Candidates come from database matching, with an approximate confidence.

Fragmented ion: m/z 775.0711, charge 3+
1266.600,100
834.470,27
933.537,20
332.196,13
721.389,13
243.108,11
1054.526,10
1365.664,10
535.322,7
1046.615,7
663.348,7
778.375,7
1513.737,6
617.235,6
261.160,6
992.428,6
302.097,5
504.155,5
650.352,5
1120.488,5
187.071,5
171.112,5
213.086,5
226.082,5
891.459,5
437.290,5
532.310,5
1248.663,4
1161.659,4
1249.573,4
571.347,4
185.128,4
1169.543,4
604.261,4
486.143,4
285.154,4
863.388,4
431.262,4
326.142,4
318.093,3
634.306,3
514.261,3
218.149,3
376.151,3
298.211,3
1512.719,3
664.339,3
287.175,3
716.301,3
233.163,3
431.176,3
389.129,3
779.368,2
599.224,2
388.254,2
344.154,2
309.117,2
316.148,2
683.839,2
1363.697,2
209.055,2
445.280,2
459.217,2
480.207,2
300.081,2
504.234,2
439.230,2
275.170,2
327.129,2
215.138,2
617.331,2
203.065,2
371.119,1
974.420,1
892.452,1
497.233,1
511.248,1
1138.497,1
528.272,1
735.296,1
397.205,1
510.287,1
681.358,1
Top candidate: GINQTLALFVPDYLDMKEQK
Conf.: confident, 99%
PTMs: none
Formula: C105H167N25O32S
Calculated monoisotopic mass: 2322.1930 Da
Mass error: -0.6 ppm
Bonds covered: 13 of 19
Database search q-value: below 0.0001
From protein: Mitochondrial acidic protein MAM33 (SMACR_06428, A0A8S8ZDT6)
Residues: 239-258
Order not fixed by the main ion series: G1-I2, Q4-T5, L6-L8, K17-E18, Q19-K20
Identified fragments:
ion	m/z
y10	1266.60
int ALF	332.20
y8	1054.53
y11	1365.66
y5	663.35
y6	778.38
b2	171.11
y7	891.46
y4	532.31
y10-NH3	1249.57
y9	1169.54
int PDYLD	604.26
b3	285.15
int ALFV	431.26
int NQT-H2O	326.14
b5	514.26
int PDY	376.15
int LAL	298.21
y12	1512.72
int NQT	344.15
int LALF	445.28
y2	275.17
b5-NH3	497.23
int PDYLDM	735.30
b7-NH3	681.36
Apparently also in the isolation window: DADSDLVLADFGIAK, 2+, precursor 775.39. Ions: b2 187.07, y2 218.15, b3 302.10, y4 388.25, b4 389.13, b5 504.16, y5 535.32, b6 617.24, y6 650.35, y7 721.39, y8 834.47, y9 933.54

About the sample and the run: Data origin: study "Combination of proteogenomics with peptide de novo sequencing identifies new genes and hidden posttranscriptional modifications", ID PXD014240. Taxonomy: Sordaria macrospora. Conditions of this sample: strain: R19027 (wild type); genotype: wild type; genome: PRJNA391581; material: mycelium; time: 7 days; medium: BMM liquid medium; method: trypsin digestion, pH 8. The proteins underwent trypsin digestion.